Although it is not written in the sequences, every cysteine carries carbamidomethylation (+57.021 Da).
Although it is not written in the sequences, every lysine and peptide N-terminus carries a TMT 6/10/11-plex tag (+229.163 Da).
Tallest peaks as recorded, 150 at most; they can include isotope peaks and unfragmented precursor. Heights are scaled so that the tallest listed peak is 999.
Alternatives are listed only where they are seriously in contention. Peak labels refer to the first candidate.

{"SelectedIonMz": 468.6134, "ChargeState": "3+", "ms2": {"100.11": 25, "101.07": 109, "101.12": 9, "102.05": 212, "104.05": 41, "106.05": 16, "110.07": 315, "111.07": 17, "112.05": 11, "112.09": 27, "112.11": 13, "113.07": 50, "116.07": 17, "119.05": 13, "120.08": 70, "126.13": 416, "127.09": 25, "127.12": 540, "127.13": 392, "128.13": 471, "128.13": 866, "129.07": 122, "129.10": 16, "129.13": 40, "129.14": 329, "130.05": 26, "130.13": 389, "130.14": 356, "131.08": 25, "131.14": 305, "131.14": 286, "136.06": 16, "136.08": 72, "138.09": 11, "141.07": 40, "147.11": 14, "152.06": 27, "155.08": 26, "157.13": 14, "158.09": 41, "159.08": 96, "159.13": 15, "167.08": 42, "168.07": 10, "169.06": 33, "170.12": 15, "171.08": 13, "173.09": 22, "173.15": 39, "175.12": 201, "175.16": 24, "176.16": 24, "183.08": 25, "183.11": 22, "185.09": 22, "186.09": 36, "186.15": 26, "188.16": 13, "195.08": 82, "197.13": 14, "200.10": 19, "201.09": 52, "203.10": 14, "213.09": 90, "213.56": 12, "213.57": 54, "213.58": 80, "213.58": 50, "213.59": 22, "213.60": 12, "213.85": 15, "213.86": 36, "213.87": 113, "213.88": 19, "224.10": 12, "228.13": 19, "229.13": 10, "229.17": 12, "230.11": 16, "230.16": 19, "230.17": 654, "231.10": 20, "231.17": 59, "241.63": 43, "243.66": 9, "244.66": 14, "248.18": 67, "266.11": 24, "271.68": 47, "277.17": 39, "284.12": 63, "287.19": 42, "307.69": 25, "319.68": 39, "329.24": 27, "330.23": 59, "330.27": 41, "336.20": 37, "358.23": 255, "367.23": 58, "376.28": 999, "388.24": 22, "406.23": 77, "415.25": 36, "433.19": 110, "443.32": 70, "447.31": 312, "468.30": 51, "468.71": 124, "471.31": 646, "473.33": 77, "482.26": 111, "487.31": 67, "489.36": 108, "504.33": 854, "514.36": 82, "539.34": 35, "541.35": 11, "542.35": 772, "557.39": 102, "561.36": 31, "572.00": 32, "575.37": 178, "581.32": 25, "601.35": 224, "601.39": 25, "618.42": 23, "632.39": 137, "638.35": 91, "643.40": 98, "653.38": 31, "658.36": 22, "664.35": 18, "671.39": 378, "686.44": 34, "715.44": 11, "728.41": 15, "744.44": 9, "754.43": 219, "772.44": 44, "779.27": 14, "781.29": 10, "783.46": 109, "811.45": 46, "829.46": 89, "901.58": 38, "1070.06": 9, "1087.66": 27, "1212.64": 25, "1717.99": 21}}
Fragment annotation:
y1: 376.28
reporter: 128.13
y3: 504.33
b4: 542.35
tag ion: 230.17
b3: 471.31
reporter: 127.12
reporter: 128.13
reporter: 126.13
reporter: 127.13
reporter: 130.13
b5: 671.39
reporter: 130.14
reporter: 129.14
y2: 447.31
reporter: 131.14
reporter: 131.14
b2: 358.23
b6-H2O: 754.43
immonium E: 102.05
y4: 575.37
y5: 632.39
GA internal: 129.07
GA-CO internal: 101.07
a5: 643.40
TG internal: 159.08
ET-H2O internal: 213.09
b7: 829.46
a4: 514.36
a3: 443.32
y3-NH3: 487.31
a2: 330.23
tag ion iso1: 231.17
AE internal: 201.09
b7-H2O: 811.45
b6: 772.44
b1: 287.19
reporter: 129.13
TG-H2O internal: 141.07
GAG internal: 186.09
b5-H2O: 653.38
AE-H2O internal: 183.08
TG-CO internal: 131.08
AE-CO internal: 173.09
ET internal: 231.10
AGA internal: 200.10
TGA internal: 230.11
ET-CO internal: 203.10
a6: 744.44
Candidate sequences: {"GALAETGAGAK": "99%"}
Modified residues: only the fixed ones
Calculated monoisotopic mass: 1402.8186 Da
Bond coverage: 10 of 10
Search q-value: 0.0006
Protein match: Small ribosomal subunit protein uS5m (MRPS5, P82675)
Protein positions: 101-111

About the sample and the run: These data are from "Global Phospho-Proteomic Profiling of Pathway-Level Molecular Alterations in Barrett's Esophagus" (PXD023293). Species sampled: Homo sapiens. Sample details: material: esophageal biopsy; multiplexed: Barrett's esophagus, paired adjacent normal and non-Barrett's control biopsies. The digestion used trypsin. The mass spectrometer was Q Exactive HF-X. Fragments with a clear isotope pattern were recalculated as singly charged ions.